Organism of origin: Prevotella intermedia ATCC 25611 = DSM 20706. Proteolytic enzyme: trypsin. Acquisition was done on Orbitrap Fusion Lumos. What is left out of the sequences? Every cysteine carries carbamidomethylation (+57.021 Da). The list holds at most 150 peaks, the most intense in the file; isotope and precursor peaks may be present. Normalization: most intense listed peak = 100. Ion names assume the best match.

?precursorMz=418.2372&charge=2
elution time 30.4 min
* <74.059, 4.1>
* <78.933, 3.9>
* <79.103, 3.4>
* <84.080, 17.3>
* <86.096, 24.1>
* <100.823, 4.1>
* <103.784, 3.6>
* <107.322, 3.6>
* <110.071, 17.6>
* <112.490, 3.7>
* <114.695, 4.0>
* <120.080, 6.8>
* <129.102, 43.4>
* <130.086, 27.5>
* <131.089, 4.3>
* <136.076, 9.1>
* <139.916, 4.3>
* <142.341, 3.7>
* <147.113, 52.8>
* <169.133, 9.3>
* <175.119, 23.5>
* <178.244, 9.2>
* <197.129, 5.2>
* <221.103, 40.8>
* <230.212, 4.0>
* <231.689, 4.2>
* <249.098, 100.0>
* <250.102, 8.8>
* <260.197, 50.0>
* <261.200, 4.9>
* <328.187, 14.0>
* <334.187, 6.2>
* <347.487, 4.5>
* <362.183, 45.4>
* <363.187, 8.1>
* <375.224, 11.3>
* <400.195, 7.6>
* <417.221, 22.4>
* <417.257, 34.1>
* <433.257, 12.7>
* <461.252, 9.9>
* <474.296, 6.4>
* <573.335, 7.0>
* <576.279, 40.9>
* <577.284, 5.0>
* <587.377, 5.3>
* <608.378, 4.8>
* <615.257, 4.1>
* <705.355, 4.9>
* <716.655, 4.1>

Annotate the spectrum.
147.113 → y1+ +K
260.197 → y2+ +I
375.224 → y3+ +D
474.296 → y4+ +V
587.377 → y5+ +L
249.098 → b2+ +[Gln->pyro-Glu]-QH
362.183 → b3+ +L
461.252 → b4+ +V
576.279 → b5+ +D
129.102 → y1-H2O+
130.086 → y1-NH3+
221.103 → a2+
334.187 → a3+
433.257 → a4+
328.187 → int(LVD)
84.080 → imm(K-NH3)
86.096 → imm(L/I)
110.071 → imm(H)
131.089 → y1-NH3+ isotope
250.102 → b2+ isotope
261.200 → y2+ isotope
363.187 → b3+ isotope
577.284 → b5+ isotope

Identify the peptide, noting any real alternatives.
[Gln->pyro-Glu]-QHLVDIK 0.99

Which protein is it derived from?
Pyruvate:ferredoxin (Flavodoxin) oxidoreductase (nifJ, A0A2M8TLQ2), residues 793 to 799; number of other genes with the same peptide: 2.

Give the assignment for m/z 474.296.
You are looking at y4+ at m/z 474.296, which corresponds to the last 4 residues (VDIK), charge 1+.